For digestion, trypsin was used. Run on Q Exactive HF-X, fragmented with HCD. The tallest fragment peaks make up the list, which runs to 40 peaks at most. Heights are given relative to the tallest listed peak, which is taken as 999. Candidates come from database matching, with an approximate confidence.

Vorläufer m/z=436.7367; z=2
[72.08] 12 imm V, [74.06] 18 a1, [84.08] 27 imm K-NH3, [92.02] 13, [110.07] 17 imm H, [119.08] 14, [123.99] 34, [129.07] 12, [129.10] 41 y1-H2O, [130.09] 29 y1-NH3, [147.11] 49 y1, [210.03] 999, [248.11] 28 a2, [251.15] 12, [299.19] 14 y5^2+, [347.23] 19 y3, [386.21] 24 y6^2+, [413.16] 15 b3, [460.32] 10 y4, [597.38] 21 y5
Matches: {"TC(+71.04)HITVK": "strong"}
Modified residues: propionamide on C2; Molecular formula: C37H65N11O11S; Precursor mass error: +0.3 ppm; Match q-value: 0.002; Neutral mass: 871.459 Da